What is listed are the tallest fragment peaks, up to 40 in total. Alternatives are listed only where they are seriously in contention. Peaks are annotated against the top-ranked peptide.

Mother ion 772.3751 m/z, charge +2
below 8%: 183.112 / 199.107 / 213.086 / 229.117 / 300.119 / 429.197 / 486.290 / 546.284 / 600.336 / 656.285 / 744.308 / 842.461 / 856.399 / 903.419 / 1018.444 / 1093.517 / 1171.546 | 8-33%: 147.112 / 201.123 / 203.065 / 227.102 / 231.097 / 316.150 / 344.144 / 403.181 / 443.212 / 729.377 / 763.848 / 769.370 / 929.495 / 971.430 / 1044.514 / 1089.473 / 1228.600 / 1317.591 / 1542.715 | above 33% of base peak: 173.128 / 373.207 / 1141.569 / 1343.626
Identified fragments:
147.112	y1
173.128	a2
183.112	b2-H2O
199.107	int. PE-CO
201.123	b2
203.065	int. DS
213.086	int. PD
227.102	int. PE
229.117	int. ID
300.119	int. DSP
316.150	b3
373.207	y3
403.181	b4
486.290	y4
600.336	y5
656.285	int. PDSLEN
729.377	y6
842.461	y7
929.495	y8
1044.514	y9
1141.569	y10
1171.546	b11
1228.600	y11
1343.626	y12
Proposed peptide: SIDSPDSLENIPEK [99%]
Molecular formula: C65H106N16O27; Precursor mass error: -3.7 ppm; Intensity explained: 79%; Bonds covered: 11 of 13; Precursor neutral mass: 1542.736 Da

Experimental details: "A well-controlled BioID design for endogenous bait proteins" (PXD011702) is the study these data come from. The sample was sourced from Homo sapiens. Recorded for this sample: strain: HCT116; material: cells; treatment: doxorubicin and biotin; dose: doxorubicin 1 µM; biotin 50 µM; time: 24 h; medium: McCoy's 5A with dialyzed FBS; extract: streptavidin enrichment of biotinylated proteins. Peptides were generated by digestion with trypsin. The instrument used was Q Exactive. These are deconvoluted peaks, so an ion of higher charge, the precursor included, can appear at its 1+ m/z.